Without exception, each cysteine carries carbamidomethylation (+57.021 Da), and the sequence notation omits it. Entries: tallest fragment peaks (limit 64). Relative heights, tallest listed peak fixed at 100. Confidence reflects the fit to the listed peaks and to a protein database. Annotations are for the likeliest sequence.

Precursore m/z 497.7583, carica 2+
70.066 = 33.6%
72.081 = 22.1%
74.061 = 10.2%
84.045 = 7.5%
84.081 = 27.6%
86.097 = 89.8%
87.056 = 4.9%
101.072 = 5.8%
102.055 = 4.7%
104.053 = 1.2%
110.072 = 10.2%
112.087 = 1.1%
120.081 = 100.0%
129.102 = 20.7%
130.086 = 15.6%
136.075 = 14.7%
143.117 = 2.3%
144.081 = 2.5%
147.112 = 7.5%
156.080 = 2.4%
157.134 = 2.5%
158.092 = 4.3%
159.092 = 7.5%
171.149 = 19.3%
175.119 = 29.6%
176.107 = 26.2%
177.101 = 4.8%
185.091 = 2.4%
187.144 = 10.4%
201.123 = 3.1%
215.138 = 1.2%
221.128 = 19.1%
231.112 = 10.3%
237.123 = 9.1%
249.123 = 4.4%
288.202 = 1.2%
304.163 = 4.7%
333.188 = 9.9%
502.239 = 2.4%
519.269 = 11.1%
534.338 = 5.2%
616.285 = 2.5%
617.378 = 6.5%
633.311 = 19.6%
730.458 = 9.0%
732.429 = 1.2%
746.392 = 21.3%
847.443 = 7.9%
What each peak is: 175.119 (y1 +R), 333.188 (y3 +GT), 519.269 (y4 +W), 633.311 (y5 +N), 746.392 (y6 +L), 847.443 (y7 +T), 249.123 (b2 +FT), 158.092 (y1-NH3), 502.239 (y4-NH3), 616.285 (y5-NH3), 231.112 (b2-H2O), 221.128 (a2), 187.144 (TL-CO internal), 215.138 (TL internal), 74.061 (Imm-T), 86.097 (Imm-L/I), 87.056 (Imm-N), 112.087 (Imm-R-NH3), 120.081 (Imm-F), 159.092 (Imm-W)
Sequences that fit:
1. FTLNWGTR (prob. 99%)
Mods: none; Precursor mass error: -1.2 ppm; Explained intensity: 57%; Neutral mass: 993.502 Da

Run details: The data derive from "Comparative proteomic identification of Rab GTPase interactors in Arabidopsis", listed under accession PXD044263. Organism: Arabidopsis thaliana. Experimental condition: strain: Col-0; material: roots; treatment: naphthyl acetic acid; dose: 5 µM; time: 3 days after treatment (17 days growth); medium: 0.3x Murashige and Skoog, 1% sucrose, liquid; extract: anti-GFP co-immunoprecipitation of crosslinked microsomes. Peptides were produced with trypsin as the protease. Acquired on Q Exactive.